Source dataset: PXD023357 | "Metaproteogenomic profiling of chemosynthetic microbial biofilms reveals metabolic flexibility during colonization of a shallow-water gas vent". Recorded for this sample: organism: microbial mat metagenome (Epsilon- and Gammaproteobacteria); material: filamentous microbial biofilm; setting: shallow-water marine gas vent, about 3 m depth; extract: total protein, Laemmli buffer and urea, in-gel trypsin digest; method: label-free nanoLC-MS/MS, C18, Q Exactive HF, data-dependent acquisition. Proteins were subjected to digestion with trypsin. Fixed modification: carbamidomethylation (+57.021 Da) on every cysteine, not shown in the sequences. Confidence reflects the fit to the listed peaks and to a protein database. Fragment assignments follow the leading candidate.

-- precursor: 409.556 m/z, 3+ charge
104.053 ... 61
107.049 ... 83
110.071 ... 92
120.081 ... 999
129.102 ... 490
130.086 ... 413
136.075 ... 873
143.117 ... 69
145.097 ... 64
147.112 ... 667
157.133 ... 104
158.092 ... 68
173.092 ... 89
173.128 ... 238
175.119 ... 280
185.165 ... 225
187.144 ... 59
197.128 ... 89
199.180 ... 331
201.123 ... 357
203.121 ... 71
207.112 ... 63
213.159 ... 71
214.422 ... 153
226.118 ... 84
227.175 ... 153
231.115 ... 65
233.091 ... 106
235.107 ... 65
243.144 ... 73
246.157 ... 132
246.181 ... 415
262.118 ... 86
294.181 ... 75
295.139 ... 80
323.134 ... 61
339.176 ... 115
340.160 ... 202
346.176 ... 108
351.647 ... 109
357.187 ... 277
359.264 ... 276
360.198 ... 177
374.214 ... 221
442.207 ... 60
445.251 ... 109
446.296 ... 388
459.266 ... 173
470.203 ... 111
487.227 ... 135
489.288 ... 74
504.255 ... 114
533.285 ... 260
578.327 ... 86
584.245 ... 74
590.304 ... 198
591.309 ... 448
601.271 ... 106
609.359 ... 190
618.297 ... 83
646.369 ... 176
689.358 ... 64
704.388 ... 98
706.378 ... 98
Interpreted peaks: y1 at 147.112; y2 at 246.181; y3 at 359.264; y4 at 446.296; y5 at 609.359; b2 at 243.144; b3 at 357.187; b4 at 504.255; b5 at 618.297; y1-18 at 129.102; y1-17 at 130.086; y6-17 at 706.378; b2-17 at 226.118; b3-18 at 339.176; b3-17 at 340.160; b4-17 at 487.227; b5-17 at 601.271; a5 at 590.304; int. SL-28 at 173.128; int. LV-28 at 185.165; int. SL at 201.123; int. LV at 213.159; int. NF at 262.118; immonium F at 120.081; immonium Y at 136.075
Peptide: KNNFNYSLVK (almost certain, 99%)
Mods: none | Chemical formula: C56H87N15O16 | Calculated mass: 1225.6455 Da | Cleavages seen: 8 of 9 | Precursor neutral mass: 1225.646 Da